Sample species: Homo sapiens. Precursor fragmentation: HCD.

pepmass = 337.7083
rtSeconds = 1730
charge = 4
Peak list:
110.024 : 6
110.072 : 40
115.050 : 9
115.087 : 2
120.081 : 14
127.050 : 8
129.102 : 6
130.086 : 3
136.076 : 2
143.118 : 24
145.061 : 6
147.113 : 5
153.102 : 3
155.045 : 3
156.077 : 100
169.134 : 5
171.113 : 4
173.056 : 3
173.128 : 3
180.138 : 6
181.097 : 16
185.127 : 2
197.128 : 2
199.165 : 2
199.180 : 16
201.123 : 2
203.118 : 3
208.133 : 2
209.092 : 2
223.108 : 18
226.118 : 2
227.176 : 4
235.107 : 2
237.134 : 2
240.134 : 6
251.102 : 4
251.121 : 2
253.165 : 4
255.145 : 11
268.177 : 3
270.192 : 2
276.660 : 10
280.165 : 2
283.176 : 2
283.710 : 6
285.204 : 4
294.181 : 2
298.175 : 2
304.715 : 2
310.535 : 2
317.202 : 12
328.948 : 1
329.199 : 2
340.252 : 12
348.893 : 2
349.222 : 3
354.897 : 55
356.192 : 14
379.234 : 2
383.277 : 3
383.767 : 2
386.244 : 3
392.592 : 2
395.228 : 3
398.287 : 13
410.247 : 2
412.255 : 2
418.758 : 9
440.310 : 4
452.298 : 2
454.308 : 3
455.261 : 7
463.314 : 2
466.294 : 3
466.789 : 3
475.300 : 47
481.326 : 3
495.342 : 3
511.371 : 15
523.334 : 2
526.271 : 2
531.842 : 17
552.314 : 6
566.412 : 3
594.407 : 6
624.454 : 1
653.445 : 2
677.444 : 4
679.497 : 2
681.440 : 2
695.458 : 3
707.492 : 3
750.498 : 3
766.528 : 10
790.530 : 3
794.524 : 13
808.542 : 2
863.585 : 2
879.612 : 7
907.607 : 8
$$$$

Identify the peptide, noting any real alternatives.
DGLIIRKPVTVH 0.99

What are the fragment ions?
156.077 (y(1)) | 255.145 (y(2)) | 356.192 (y(3)) | 455.261 (y(4)) | 552.314 (y(5)) | 276.660 (y(5)++) | 418.758 (y(7)++) | 475.300 (y(8)++) | 317.202 (y(8)+++) | 531.842 (y(9)++) | 354.897 (y(9)+++) | 392.592 (y(10)+++) | 173.056 (b(2)) | 237.134 (y(2)-H2O) | 410.247 (y(7)-NH3++) | 466.294 (y(8)-H2O++) | 466.789 (y(8)-NH3++) | 523.334 (y(9)-NH3++) | 155.045 (b(2)-H2O) | 145.061 (a(2)) | 143.118 (int. GL-CO) | 169.134 (int. PV-CO) | 171.113 (int. GL) | 173.128 (int. VT-CO) | 197.128 (int. PV) | 199.180 (int. LI-CO) | 201.123 (int. VT) | 227.176 (int. LI) | 270.192 (int. IR) | 280.165 (int. PVT-H2O) | 285.204 (int. RK) | 298.175 (int. PVT) | 383.277 (int. IIR) | 398.287 (int. IRK) | 481.326 (int. RKPV) | 495.342 (int. IRKP) | 511.371 (int. IIRK) | 110.072 (immonium H)

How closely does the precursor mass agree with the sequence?
Error +0.5 ppm vs. calculated m/z 337.7081.

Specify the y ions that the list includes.
y1, y2, y3, y4, y5, y7, y8, y9 and y10.

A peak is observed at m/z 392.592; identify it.
Ion y(10)+++ is the peak at m/z 392.592: the last 10 residues (LIIRKPVTVH), charge 3+.

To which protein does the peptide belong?
Large ribosomal subunit protein eL19 (RPL19, P84098), residues 47 to 58.